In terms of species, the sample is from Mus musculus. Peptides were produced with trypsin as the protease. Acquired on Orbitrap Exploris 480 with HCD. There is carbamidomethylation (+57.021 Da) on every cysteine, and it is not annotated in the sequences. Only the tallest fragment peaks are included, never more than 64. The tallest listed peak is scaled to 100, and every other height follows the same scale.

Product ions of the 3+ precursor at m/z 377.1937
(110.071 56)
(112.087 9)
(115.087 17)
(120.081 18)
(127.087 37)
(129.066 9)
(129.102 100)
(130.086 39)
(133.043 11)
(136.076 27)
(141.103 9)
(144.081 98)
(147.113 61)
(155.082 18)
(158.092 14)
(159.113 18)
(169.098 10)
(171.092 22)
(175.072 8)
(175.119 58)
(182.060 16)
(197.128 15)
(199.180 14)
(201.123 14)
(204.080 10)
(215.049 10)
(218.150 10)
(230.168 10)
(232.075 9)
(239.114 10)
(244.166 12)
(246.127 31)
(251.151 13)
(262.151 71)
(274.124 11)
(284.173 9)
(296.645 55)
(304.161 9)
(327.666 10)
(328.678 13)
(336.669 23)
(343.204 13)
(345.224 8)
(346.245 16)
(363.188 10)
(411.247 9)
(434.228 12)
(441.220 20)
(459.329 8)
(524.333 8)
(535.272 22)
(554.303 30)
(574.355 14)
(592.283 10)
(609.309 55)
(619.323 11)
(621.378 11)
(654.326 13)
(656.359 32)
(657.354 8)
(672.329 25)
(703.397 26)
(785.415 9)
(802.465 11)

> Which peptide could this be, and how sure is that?
ACLIHTASEK
Confidence: 0.99

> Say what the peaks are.
110.071: imm H, 129.102: y1-H2O, 130.086: y1-NH3, 133.043: imm C(cam), 147.113: y1, 204.080: a2, 232.075: b2, 327.666: y6-H2O(2+), 336.669: y6(2+), 363.188: y3, 434.228: y4, 535.272: y5, 654.326: y6-H2O, 672.329: y6, 785.415: y7
Probable co-eluting peptide: GPSSVEDIKAK, charge 3, m/z 377.54; its peaks: 155.082: b2, 218.150: y2, 346.245: y3, 459.329: y4, 574.355: y5, 703.397: y6, 802.465: y7